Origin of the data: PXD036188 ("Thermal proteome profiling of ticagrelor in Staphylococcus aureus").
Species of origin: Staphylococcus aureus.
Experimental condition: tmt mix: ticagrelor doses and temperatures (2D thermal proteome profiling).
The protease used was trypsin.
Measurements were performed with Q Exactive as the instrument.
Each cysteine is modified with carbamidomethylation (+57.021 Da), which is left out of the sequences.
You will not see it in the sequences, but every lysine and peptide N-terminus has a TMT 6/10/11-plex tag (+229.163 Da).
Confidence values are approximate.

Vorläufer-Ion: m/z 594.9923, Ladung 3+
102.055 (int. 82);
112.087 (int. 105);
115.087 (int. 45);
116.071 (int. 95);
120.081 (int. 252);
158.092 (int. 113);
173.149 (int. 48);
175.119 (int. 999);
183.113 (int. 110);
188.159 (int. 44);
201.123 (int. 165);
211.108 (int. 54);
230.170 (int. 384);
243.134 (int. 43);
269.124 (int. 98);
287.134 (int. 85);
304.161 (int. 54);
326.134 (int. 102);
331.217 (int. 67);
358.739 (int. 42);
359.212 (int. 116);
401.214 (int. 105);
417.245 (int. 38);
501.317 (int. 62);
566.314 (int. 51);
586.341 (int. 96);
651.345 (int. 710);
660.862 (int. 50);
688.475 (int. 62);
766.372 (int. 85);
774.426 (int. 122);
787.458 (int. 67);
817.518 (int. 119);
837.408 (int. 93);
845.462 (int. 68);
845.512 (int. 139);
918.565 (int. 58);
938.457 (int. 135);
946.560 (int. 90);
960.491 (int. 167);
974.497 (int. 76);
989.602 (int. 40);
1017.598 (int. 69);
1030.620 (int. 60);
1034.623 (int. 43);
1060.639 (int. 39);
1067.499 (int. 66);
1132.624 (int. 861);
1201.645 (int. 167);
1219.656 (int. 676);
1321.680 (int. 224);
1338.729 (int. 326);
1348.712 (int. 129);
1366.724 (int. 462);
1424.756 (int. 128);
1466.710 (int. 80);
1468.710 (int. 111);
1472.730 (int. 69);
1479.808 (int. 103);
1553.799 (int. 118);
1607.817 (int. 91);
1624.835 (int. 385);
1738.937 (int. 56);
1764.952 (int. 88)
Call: EKETADSFIER
P(correct): 99%
Could also be: none
Modified residues: only the fixed ones; Calculated monoisotopic mass: 1781.9565 Da; Mass error: -0.8 ppm; Intensity explained: 70%; Bond coverage: 10 of 10; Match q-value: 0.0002; Precursor neutral mass: 1781.955 Da
Ion assignments: 102.06 imm. E, 112.09 imm. R-NH3, 120.08 imm. F, 158.09 y1-NH3, 175.12 y1, 230.17 intact tag, 243.13 internal-IE, 287.13 y2-NH3, 304.16 y2, 331.22 a1, 358.74 b2²⁺, 359.21 b1, 417.25 y3, 651.35 y5, 688.48 a2, 766.37 y6, 817.52 a3, 837.41 y7, 845.51 b3, 918.57 a4, 938.46 y8, 946.56 b4, 989.60 a5, 1017.60 b5, 1067.50 y9, 1132.62 b6, 1201.65 b7-H2O, 1219.66 b7, 1338.73 a8, 1348.71 b8-H2O, 1366.72 b8, 1424.76 y10, 1479.81 b9